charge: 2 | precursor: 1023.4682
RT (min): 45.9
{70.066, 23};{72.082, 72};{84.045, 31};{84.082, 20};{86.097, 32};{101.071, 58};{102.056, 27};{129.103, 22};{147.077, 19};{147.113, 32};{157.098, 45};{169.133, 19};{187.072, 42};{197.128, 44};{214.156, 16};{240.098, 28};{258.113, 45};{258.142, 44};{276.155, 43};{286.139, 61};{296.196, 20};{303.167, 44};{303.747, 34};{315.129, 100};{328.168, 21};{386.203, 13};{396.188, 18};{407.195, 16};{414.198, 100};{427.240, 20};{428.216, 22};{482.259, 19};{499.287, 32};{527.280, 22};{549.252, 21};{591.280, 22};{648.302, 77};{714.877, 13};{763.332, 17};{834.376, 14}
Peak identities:
70.066: immonium P
72.082: immonium V
84.045: immonium E-H2O
84.082: immonium K-NH3
86.097: immonium L/I
101.071: immonium Q
102.056: immonium E
129.103: a2
147.113: y1
157.098: b2
187.072: internal GE
258.142: a3
276.155: y2
286.139: b3
315.129: internal GEQ
386.203: a4
396.188: b4-H2O
407.195: y3
414.198: b4
428.216: internal GEQI
499.287: a5
527.280: b5
591.280: y5
648.302: y6
763.332: y7
Peptide candidates:
1. VGEQIDDDQVLADGPSMEK - 0.99
Molecular formula: C84H136N22O35S
Precursor error: -2.0 ppm
Cleavages seen: 10 of 18
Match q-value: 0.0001
Protein: DNA-directed RNA polymerase subunit beta (rpoB, A0A3F3HHE0)
Position in protein: 730-748
Taxon: Fructobacillus tropaeoli
Observed mass: 2044.922 Da
Order not fixed by the main ion series: V1-G2, D6-A12, P15-S16

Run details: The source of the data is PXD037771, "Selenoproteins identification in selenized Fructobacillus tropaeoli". The origin of the sample is Fructobacillus tropaeoli. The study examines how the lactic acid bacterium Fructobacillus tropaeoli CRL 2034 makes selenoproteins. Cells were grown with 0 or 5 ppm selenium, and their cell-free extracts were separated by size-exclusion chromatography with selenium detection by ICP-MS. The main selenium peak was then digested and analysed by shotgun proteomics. The sample: strain: CRL 2034; material: cell-free extract; medium: MRSf; time: 24 h growth; extract: size-exclusion chromatography selenium peak fraction, trypsin digest. The protein sample was treated with trypsin for digestion. Acquisition: HCD on Q Exactive HF.